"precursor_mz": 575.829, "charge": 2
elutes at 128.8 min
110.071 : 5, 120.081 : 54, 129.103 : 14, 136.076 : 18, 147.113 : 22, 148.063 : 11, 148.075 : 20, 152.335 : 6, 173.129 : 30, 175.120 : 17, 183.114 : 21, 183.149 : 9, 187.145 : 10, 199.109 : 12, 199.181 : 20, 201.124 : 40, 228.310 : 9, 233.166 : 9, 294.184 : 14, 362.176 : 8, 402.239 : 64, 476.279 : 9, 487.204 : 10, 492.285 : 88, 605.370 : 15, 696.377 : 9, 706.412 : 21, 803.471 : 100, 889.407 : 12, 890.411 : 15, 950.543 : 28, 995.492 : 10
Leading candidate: VTFPTIPTFK [confident]
Chemical formula: C57H87N11O14 | Matched intensity: 72% | Bond coverage: 7 of 9 | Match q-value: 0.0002 | Organism: Caenorhabditis elegans | Measured neutral mass: 1149.643 Da | Residues whose order the peaks leave open: V1-T2, P7-T8
Matched peaks:
110.071 : 5 ?, 120.081 : 54 F immonium, 129.103 : 14 y1-H2O, 136.076 : 18 ?, 147.113 : 22 y1, 148.063 : 11 ?, 148.075 : 20 ?, 152.335 : 6 ?, 173.129 : 30 a2, 175.120 : 17 ?, 183.114 : 21 b2-H2O, 183.149 : 9 ?, 187.145 : 10 ?, 199.109 : 12 int. PT, 199.181 : 20 ?, 201.124 : 40 b2, 228.310 : 9 ?, 233.166 : 9 ?, 294.184 : 14 y2, 362.176 : 8 ?, 402.239 : 64 y7^2+, 476.279 : 9 ?, 487.204 : 10 ?, 492.285 : 88 y4, 605.370 : 15 y5, 696.377 : 9 ?, 706.412 : 21 y6, 803.471 : 100 y7, 889.407 : 12 ?, 890.411 : 15 ?, 950.543 : 28 y8, 995.492 : 10 ?

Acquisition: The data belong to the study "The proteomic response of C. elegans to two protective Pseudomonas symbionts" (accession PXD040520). Sample organism: Caenorhabditis elegans. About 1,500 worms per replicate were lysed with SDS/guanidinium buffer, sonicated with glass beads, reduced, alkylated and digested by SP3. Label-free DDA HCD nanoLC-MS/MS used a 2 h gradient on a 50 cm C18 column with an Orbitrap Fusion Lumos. Conditions of this sample: material: whole body; genotype: wild type; treatment: Pseudomonas lurida MYb11; time: 12 h post L4 (young adult); medium: peptone-free medium plates. The peptides come from proteins digested with trypsin. Fragmentation by HCD; spectra measured on Orbitrap Fusion Lumos.